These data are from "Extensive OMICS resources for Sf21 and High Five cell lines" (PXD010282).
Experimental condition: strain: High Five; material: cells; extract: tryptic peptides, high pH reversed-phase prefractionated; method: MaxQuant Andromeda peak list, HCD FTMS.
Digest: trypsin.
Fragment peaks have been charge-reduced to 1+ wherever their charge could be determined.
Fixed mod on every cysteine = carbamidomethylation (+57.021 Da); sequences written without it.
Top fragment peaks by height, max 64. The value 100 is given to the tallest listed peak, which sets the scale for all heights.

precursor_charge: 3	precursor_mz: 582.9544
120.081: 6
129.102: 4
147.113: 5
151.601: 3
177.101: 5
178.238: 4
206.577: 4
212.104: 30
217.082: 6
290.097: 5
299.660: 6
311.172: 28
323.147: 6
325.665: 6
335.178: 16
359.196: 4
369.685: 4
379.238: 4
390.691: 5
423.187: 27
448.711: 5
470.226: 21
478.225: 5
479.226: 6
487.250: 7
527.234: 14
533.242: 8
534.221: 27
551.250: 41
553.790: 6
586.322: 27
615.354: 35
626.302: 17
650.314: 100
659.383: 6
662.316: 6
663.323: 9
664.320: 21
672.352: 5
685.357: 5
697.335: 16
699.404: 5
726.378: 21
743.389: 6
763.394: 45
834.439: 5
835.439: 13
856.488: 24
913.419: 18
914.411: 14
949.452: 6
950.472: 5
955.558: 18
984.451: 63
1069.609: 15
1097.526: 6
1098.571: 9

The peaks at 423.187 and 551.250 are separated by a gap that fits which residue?
The spacing comes out at 128.063. That corresponds to glutamine (Q), residue mass 128.059.

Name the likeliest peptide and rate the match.
GFGHQVATDALVQM(ox)EK
Confidence in the match: 0.99

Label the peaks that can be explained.
y5 (650.314), b10 (984.451), y6 (763.394), y4 (551.250), y4-NH3 (534.221), y3 (423.187), b9 (913.419), b6 (626.302), b7 (697.335), b5 (527.234), y4-H2O (533.242), y4-CH4SO (487.250), y8 (949.452), b11 (1097.526), F immonium (120.081), internal GHQ (323.147), internal TD (217.082), y5^2 (325.665), y1 (147.113), y6-CH4SO (699.404), a2 (177.101), b8-H2O^2 (390.691), y7 (834.439), y1-H2O (129.102)